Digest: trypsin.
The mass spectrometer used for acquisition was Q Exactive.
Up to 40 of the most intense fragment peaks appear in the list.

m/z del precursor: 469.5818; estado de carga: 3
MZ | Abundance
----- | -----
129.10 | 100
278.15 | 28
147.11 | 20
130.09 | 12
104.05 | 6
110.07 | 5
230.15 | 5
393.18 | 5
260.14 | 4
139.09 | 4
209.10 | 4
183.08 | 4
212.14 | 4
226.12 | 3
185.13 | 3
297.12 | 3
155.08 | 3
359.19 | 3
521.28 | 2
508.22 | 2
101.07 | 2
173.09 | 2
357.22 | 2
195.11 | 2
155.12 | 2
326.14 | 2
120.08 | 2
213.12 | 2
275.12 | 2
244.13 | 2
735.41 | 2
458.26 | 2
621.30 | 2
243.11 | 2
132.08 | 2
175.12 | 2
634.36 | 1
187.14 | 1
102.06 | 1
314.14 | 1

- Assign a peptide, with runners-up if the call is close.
  - TKEANQTIKDMK | 99%

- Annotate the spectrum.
  101.07 [Imm-Q]; 102.06 [Imm-E]; 104.05 [Imm-M]; 129.10 [y1-H2O]; 130.09 [y1-NH3]; 147.11 [y1]; 212.14 [b2-H2O]; 213.12 [b2-NH3]; 230.15 [b2]; 260.14 [y2-H2O]; 278.15 [y2]; 314.14 [int. ANQ]; 357.22 [int. IKD]; 359.19 [b3]; 393.18 [y3]; 458.26 [int. TIKD]; 521.28 [y4]; 634.36 [y5]; 735.41 [y6]

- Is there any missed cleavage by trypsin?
  No cut occurred after K2 and K9, so the count is 2.

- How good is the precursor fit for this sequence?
  The calculated value is m/z 469.5818, and the resulting error is 0.0 ppm.

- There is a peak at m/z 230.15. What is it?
  The m/z 230.15 peak is b2, meaning the first 2 residues (TK), charge 1+.

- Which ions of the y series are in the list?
  y1, y2, y3, y4, y5 and y6.